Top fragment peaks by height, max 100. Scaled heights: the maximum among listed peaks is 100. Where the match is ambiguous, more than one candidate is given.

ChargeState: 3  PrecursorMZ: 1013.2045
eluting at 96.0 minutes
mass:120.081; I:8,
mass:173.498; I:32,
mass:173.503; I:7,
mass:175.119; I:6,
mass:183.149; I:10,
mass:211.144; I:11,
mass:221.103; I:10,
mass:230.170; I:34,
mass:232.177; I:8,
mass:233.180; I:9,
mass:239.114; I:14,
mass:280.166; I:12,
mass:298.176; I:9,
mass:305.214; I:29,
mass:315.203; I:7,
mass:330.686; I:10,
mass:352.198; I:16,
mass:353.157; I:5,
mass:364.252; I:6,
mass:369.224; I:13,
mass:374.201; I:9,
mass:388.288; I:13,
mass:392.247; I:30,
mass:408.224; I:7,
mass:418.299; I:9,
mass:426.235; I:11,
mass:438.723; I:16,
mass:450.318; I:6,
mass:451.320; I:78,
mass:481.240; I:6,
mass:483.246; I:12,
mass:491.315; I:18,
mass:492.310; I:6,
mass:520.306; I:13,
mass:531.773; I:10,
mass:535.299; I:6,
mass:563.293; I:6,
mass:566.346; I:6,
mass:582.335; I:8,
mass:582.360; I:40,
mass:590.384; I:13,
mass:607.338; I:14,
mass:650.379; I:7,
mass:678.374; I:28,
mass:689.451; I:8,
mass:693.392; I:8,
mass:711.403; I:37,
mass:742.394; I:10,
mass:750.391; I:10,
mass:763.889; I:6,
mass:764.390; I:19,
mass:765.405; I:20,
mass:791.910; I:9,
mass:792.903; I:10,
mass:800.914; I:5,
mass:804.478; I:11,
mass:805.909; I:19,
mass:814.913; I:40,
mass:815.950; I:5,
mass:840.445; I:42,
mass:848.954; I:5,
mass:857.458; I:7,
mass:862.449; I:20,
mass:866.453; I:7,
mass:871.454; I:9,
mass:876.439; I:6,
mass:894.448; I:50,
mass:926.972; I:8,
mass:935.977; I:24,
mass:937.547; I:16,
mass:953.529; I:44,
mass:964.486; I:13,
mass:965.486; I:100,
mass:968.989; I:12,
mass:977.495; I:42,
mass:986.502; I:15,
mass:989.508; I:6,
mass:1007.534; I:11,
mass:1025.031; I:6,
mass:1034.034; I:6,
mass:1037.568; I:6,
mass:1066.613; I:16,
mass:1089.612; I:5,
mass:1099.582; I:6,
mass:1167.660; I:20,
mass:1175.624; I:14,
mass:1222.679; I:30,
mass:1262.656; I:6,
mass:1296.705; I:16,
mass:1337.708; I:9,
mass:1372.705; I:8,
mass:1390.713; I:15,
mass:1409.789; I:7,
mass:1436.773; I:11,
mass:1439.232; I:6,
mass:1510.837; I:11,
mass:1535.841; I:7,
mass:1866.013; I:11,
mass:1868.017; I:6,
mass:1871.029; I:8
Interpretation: [+304.2071]-SQSASEAPLSQHTLETLLEEMK[+304.2071] (confidence 99%)
Elemental formula: C118[13C]14H219N29[15N]4O45S; Monoisotopic mass: 3036.5935 Da; Matched intensity: 67%; Protein match: Coronin (Coro6, A6HGX6); Protein positions: 422-443; Residues whose order the peaks leave open: P8-L9
Assigned peaks:
183.149: internal-PL-CO
211.144: internal-PL
221.103: internal-HT-H2O
239.114: internal-HT
280.166: internal-PLS-H2O
298.176: internal-PLS
305.214: whole tag
352.198: internal-HTL
353.157: internal-SQH
364.252: a1
392.247: b1
426.235: internal-PLSQ
451.320: y1
481.240: internal-HTLE
492.310: a2
520.306: b2
563.293: internal-PLSQH
582.360: y2
607.338: b3
650.379: a4
678.374: b4
693.392: y3-H2O
711.403: y3
764.390: b12 2+
765.405: b5
805.909: b13-H2O 2+
814.913: b13 2+
840.445: y4
862.449: b14-H2O 2+
866.453: a6
871.454: b14 2+
876.439: b6-H2O
894.448: b6
926.972: b15-H2O 2+
935.977: b15 2+
953.529: y5
965.486: b7
977.495: b16-H2O 2+
986.502: b16 2+
1007.534: precursor-NH3 3+
1034.034: b17-H2O 2+
1066.613: y6
1099.582: b18 2+
1167.660: y7
1175.624: b9
1262.656: b10
1296.705: y8
1372.705: b11-H2O
1390.713: b11
1409.789: y9
1510.837: y10

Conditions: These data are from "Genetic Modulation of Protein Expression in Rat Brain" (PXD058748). Sample source (organism): Rattus norvegicus. Protease for the digest: trypsin. The instrument was Orbitrap Fusion, and the fragmentation method was HCD.